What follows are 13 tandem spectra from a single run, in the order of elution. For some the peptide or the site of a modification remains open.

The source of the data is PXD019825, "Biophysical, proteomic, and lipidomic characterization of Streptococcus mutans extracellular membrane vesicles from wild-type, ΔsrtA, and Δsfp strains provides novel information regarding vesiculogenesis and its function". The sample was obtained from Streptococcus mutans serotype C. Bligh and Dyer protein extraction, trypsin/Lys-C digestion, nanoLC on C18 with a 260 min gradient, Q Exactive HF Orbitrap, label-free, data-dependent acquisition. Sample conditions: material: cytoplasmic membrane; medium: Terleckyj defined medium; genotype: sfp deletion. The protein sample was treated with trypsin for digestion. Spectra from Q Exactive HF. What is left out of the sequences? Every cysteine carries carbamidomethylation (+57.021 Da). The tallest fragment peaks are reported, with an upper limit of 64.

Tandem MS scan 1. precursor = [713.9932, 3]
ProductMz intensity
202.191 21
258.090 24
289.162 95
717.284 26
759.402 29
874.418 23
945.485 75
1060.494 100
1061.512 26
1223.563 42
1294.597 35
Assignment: MGSLEAEQAYDADNLKDNR
Match confidence: 0.90
Modifications: none
Error: +1.8 ppm
Bonds covered: 6 of 18
Labelled peaks: [(258.09, "b3-H2O"), (289.16, "y2"), (759.40, "y6"), (945.49, "y8"), (1060.49, "y9"), (1223.56, "y10"), (1294.60, "y11")]

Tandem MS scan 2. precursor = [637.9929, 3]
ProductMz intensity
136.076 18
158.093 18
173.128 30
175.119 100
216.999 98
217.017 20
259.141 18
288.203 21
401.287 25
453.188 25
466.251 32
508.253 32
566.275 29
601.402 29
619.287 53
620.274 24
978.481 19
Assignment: WEHIPTGIDDM(ox)SIILR
Match confidence: 0.90
Modifications: oxidation on M11
Error: +0.4 ppm
Bonds covered: 6 of 15
Labelled peaks: [(158.09, "y1-NH3"), (175.12, "y1"), (288.20, "y2"), (401.29, "y3"), (453.19, "b3"), (566.28, "b4"), (601.40, "y5")]

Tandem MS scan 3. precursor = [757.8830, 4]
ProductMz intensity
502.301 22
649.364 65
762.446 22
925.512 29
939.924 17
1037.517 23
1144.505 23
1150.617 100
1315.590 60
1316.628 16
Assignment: VSTHGSPVSYEYISEKNPQYLFVLDR
Match confidence: 0.60
Labelled peaks: [(502.30, "y4"), (649.36, "y5"), (762.45, "y6"), (925.51, "y7"), (1144.51, "b11"), (1150.62, "y9")]

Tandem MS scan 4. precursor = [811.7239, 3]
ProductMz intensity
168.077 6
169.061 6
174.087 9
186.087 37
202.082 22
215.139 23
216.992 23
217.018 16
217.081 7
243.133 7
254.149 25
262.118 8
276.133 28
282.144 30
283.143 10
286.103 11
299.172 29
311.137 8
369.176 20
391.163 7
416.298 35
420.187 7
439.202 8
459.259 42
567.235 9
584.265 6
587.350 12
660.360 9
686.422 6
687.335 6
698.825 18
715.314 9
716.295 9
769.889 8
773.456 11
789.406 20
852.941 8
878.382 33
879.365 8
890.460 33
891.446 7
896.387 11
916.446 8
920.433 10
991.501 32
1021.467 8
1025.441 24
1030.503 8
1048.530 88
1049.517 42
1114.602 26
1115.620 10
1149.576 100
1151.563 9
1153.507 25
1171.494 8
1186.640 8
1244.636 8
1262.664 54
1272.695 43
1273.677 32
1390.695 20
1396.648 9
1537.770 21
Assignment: QGISSEMYFQLTGTTEEDLRK
Match confidence: 0.99
Modifications: none
Error: -1.3 ppm
Bonds covered: 13 of 20
Labelled peaks: [(168.08, "b2-H2O"), (169.06, "b2-NH3"), (186.09, "b2"), (215.14, "int. LT"), (217.08, "int. SE"), (276.13, "int. FQ"), (282.14, "b3-NH3"), (283.14, "int. YF-CO"), (299.17, "b3"), (311.14, "int. YF"), (369.18, "b4-NH3"), (416.30, "y3"), (584.27, "b6-H2O"), (660.36, "y5"), (715.31, "b7-H2O"), (716.30, "b7-NH3"), (789.41, "y6"), (878.38, "b8-H2O"), (879.37, "b8-NH3"), (890.46, "y7"), (896.39, "b8"), (916.45, "y15 2+"), (991.50, "y8"), (1025.44, "b9-H2O"), (1030.50, "y9-H2O"), (1048.53, "y9"), (1149.58, "y10"), (1153.51, "b10-H2O"), (1171.49, "b10"), (1244.64, "y11-H2O"), (1262.66, "y11"), (1390.70, "y12"), (1537.77, "y13")]

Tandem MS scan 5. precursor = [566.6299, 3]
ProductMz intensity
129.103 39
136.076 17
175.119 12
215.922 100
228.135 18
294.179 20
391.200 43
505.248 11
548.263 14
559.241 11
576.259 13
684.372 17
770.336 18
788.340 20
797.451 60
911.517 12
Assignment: KDADEQTILNYLFK
Match confidence: 0.90
Modifications: none
Error: +0.4 ppm
Bonds covered: 5 of 13
Labelled peaks: [(129.10, "y1-H2O"), (136.08, "Imm-Y"), (294.18, "y2"), (391.20, "int. LNY"), (559.24, "b5"), (684.37, "y5"), (770.34, "b7-H2O"), (788.34, "b7"), (797.45, "y6")]

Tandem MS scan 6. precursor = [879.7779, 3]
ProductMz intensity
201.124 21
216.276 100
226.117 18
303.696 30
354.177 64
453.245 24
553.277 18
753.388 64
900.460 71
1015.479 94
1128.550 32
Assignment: EVPQQVLTTQEQQLDFSLTNYR
Match confidence: 0.60
Labelled peaks: [(201.12, "a2"), (226.12, "int. PQ"), (354.18, "int. PQQ"), (453.25, "int. VPQQ"), (553.28, "y4"), (753.39, "y6"), (900.46, "y7"), (1015.48, "y8"), (1128.55, "y9")]

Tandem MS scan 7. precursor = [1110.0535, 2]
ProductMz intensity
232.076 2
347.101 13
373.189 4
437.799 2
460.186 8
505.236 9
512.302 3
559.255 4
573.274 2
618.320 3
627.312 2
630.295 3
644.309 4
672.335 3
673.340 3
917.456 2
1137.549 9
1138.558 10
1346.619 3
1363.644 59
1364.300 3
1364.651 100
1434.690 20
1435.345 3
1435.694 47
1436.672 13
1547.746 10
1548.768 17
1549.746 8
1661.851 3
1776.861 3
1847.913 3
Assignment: VLCADLLAPEGYGEIIGGSER
Match confidence: 0.90
Modifications: only the fixed ones
Error: -0.7 ppm
Bonds covered: 9 of 20
Labelled peaks: [(347.10, "int. CAD"), (373.19, "b3"), (460.19, "int. LCAD"), (505.24, "y5"), (559.26, "b5"), (618.32, "y6"), (672.34, "b6"), (917.46, "y9"), (1137.55, "y11"), (1138.56, "y11 M+1"), (1346.62, "y13-NH3"), (1363.64, "y13"), (1434.69, "y14"), (1547.75, "y15")]

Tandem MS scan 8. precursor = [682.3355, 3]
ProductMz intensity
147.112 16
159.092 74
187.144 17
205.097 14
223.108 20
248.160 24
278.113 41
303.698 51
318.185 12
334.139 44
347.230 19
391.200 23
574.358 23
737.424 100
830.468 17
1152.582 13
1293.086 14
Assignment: YSTIQNWSDNVYNLVTK
Match confidence: 0.90
Modifications: none
Error: -2.7 ppm
Bonds covered: 6 of 16
Labelled peaks: [(147.11, "y1"), (159.09, "Imm-W"), (223.11, "a2"), (248.16, "y2"), (278.11, "int. YN"), (334.14, "b3-H2O"), (347.23, "y3"), (391.20, "int. YNL"), (574.36, "y5"), (737.42, "y6"), (1152.58, "y10")]

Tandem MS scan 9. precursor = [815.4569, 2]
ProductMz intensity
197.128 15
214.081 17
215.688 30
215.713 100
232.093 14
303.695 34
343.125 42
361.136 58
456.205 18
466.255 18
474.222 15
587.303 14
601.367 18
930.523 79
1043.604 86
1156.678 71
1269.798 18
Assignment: SGSEILLDTLANLGVK
Match confidence: 0.90
Modifications: none
Error: +0.5 ppm
Bonds covered: 6 of 15
Labelled peaks: [(214.08, "b3-H2O"), (232.09, "b3"), (343.13, "b4-H2O"), (361.14, "b4"), (456.21, "b5-H2O"), (474.22, "b5"), (587.30, "b6"), (601.37, "y6"), (930.52, "y9"), (1043.60, "y10"), (1156.68, "y11"), (1269.80, "y12")]

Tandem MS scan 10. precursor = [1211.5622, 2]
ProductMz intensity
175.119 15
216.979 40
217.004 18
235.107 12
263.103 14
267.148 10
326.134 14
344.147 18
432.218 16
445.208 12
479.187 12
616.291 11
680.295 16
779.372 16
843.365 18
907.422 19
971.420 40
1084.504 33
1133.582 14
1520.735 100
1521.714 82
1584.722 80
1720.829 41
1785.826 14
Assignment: EVDFFSIGTNDLIQYTM(ox)AADR
Match confidence: 0.90
Modifications: oxidation on M17
Error: -2.5 ppm
Bonds covered: 8 of 20
Labelled peaks: [(175.12, "y1"), (326.13, "b3-H2O"), (344.15, "b3"), (432.22, "y4"), (680.30, "y6"), (843.37, "y7"), (907.42, "y8-CH4SO"), (971.42, "y8"), (1084.50, "y9"), (1133.58, "y10-CH4SO"), (1520.74, "y14-CH4SO"), (1584.72, "y14")]

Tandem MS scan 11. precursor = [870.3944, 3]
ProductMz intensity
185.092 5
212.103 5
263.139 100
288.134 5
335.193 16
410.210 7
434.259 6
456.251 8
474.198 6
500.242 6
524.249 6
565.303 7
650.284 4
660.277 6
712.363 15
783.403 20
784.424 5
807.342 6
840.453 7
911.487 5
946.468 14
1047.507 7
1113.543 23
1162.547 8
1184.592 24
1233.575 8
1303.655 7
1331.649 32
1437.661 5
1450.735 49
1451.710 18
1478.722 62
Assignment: FDQTWFPSYGFADTYAFMVTSK
Match confidence: 0.90
Modifications: none
Error: -0.3 ppm
Bonds covered: 10 of 21
Labelled peaks: [(335.19, "y3"), (434.26, "y4"), (474.20, "b4-H2O"), (565.30, "y5"), (660.28, "b5-H2O"), (712.36, "y6"), (783.40, "y7"), (807.34, "b6-H2O"), (946.47, "y8"), (1047.51, "y9"), (1162.55, "y10"), (1233.58, "y11"), (1437.66, "y13")]

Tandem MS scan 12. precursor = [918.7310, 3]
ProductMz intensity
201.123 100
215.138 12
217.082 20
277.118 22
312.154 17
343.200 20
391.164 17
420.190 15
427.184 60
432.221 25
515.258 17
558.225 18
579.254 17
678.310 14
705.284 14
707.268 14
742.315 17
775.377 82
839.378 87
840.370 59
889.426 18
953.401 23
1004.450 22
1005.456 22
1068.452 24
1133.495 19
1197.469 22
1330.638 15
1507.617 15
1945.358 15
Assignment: EVTDMFVTLFENMEDNPYM(ox)QER
Match confidence: 0.90
Modifications: oxidation on M19
Error: +1.9 ppm
Bonds covered: 7 of 21
Labelled peaks: [(201.12, "a2"), (215.14, "int. TL"), (217.08, "int. TD"), (277.12, "int. FE"), (312.15, "b3-H2O"), (391.16, "int. FEN"), (420.19, "y6 2+"), (427.18, "b4-H2O"), (432.22, "y3"), (515.26, "y4-CH4SO"), (558.23, "b5-H2O"), (579.25, "y4"), (705.28, "b6-H2O"), (742.32, "y5"), (775.38, "y6-CH4SO"), (839.38, "y6"), (953.40, "y7"), (1004.45, "y8-CH4SO"), (1005.46, "y8-CH4SO M+1"), (1068.45, "y8"), (1197.47, "y9"), (1507.62, "y12-CH4SO")]

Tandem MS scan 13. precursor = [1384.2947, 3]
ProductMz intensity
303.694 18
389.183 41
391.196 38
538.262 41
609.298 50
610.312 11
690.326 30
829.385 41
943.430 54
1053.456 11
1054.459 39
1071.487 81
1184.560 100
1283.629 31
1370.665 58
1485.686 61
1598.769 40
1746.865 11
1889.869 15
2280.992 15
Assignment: FAEWGVTDFEMAPQYVSSTDGSFLDSVIQNGYAFTDR
Match confidence: 0.90
Modifications: none
Error: +1.1 ppm
Bonds covered: 14 of 36
Labelled peaks: [(389.18, "int. PQY"), (391.20, "y3"), (538.26, "y4"), (609.30, "y5"), (690.33, "b6"), (829.39, "y7"), (943.43, "y8"), (1053.46, "b9"), (1054.46, "y9-NH3"), (1071.49, "y9"), (1184.56, "y10"), (1283.63, "y11"), (1370.67, "y12"), (1485.69, "y13"), (1598.77, "y14"), (1889.87, "y17")]